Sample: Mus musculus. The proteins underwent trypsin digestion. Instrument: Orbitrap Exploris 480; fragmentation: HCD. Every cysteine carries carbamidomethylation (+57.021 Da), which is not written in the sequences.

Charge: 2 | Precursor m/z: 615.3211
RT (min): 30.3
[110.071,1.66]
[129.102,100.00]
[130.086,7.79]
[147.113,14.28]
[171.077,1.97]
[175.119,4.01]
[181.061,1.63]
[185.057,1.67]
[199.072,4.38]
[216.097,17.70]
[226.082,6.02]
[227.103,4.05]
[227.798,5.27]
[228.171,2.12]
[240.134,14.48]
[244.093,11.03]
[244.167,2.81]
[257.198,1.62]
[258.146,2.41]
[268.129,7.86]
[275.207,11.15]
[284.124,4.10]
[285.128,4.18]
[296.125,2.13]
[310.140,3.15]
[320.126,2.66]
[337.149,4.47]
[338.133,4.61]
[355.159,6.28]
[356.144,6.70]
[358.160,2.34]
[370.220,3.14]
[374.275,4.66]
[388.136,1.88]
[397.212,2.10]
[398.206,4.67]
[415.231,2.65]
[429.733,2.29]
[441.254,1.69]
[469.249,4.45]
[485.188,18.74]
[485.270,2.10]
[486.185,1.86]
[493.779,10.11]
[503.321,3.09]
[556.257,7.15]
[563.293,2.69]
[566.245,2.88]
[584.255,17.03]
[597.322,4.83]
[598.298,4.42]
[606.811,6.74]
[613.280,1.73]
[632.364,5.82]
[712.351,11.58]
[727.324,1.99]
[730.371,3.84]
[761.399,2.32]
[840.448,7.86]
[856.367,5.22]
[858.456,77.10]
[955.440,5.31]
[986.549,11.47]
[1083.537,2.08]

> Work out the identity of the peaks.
[(147.113, "y(1) +K"), (275.207, "y(2) +K"), (374.275, "y(3) +V"), (503.321, "y(4) +E"), (632.364, "y(5) +E"), (761.399, "y(6) +E"), (858.456, "y(7) +P"), (429.733, "y(7)²⁺"), (986.549, "y(8) +K"), (493.779, "y(8)²⁺"), (244.093, "b(2) +NE"), (469.249, "b(4) +KP"), (727.324, "b(6) +EE"), (856.367, "b(7) +E"), (955.440, "b(8) +V"), (1083.537, "b(9) +K"), (129.102, "y(1)-H2O"), (130.086, "y(1)-NH3"), (257.198, "y(2)-H2O"), (840.448, "y(7)-H2O"), (485.270, "y(8)-NH3²⁺"), (226.082, "b(2)-H2O"), (355.159, "b(3)-NH3"), (216.097, "a(2)"), (606.811, "prec-NH3²⁺"), (227.103, "int. PE"), (228.171, "int. VK"), (240.134, "int. EK-H2O"), (258.146, "int. EK"), (338.133, "int. PEE-H2O"), (356.144, "int. PEE"), (358.160, "int. EEV"), (388.136, "int. EEE"), (485.188, "int. PEEE"), (584.255, "int. PEEEV"), (712.351, "int. PEEEVK")]

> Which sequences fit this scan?
* NEKPEEEVKK (99%)

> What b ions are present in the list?
b2, b4, b6, b7, b8 and b9.

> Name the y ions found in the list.
y1, y2, y3, y4, y5, y6, y7 and y8.

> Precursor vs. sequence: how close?
Expected m/z 615.3222; deviation -1.9 ppm.